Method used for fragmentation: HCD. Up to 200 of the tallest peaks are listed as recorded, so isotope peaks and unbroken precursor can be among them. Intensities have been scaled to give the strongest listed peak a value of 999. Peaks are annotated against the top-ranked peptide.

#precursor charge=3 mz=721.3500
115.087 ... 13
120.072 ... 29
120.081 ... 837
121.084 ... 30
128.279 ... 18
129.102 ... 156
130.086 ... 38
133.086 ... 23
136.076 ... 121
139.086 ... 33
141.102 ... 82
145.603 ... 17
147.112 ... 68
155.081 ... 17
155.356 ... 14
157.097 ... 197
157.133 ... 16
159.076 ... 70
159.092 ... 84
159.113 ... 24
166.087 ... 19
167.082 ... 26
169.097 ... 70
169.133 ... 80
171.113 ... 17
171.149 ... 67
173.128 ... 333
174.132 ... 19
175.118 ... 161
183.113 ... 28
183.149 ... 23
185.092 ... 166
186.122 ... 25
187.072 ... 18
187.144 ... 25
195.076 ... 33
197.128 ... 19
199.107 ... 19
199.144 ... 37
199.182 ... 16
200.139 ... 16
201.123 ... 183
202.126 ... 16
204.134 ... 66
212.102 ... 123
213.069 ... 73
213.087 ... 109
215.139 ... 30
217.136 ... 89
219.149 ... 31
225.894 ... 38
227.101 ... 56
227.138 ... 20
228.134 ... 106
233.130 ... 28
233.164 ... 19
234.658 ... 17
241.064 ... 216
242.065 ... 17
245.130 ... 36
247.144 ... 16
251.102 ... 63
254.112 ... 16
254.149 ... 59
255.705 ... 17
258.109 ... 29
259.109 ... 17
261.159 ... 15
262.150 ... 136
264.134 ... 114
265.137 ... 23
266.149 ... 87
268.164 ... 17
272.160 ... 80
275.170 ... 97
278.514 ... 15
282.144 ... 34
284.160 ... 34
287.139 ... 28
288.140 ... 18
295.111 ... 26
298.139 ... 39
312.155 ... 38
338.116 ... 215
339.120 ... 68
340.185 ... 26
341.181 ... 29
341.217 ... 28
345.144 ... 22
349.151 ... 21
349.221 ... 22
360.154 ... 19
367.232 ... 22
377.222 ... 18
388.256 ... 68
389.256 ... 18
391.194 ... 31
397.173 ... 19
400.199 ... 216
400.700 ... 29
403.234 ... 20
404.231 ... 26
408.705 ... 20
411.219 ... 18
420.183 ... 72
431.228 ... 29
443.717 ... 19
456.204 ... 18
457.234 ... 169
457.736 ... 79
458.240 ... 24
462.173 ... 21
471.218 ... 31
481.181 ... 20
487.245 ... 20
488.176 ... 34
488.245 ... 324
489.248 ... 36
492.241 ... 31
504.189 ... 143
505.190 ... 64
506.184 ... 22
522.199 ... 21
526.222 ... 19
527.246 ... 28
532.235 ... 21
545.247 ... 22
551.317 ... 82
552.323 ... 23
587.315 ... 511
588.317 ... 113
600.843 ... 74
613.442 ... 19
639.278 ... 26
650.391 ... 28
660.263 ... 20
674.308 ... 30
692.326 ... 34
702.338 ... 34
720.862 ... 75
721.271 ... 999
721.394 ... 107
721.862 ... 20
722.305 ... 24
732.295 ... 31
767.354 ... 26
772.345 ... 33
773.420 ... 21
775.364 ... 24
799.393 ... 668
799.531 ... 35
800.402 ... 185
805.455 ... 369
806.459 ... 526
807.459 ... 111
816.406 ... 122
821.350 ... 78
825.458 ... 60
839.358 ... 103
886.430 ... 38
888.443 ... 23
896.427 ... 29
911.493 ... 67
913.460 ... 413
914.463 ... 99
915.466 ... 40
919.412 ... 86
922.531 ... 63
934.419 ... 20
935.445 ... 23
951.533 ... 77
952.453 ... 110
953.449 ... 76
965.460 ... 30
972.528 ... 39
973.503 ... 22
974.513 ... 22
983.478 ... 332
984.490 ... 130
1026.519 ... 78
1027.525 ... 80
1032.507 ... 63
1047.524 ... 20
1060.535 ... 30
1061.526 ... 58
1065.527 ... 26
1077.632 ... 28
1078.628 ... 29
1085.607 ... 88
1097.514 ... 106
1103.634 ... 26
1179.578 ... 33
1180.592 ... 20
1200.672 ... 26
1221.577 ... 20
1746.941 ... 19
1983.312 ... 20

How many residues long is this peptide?
20 residues in total.

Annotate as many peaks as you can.
120.081: Imm-F, 799.393: y7, 587.315: y5, 983.478: y9, 488.245: y4, 400.199: y7++, 800.402: y7 13C, 175.118: y1, 262.150: y2, 984.490: y9 13C, 264.134: int PSP-H2O, 588.317: y5 13C, 952.453: b9, 1097.514: y10, 839.358: b8, 272.160: b3, 821.350: b8-H2O, 953.449: b9 13C, 159.076: b2, 254.149: b3-H2O, 312.155: int PDV, 886.430: y8, 489.248: y4 13C, 702.338: y6, 282.144: int PSP, 692.326: b7, 1179.578: b11, 391.194: y3, 471.218: y4-NH3, 492.241: y9++, 965.460: y9-H2O, 674.308: b7-H2O, 121.084: Imm-F 13C, 341.181: b4-H2O, 400.700: y7++ 13C, 527.246: b6-H2O, 341.217: int ILN, 1065.527: b10, 775.364: b8-CH4SO, 265.137: int PSP-H2O 13C, 888.443: b9-CH4SO, 1047.524: b10-H2O, 1180.592: b11 13C, 397.173: int PSPD, 443.717: y8++, 456.204: b5-H2O

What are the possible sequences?
TGLSDAFM[Oxidation]ILNPSPDVPESR
Match probability: 99%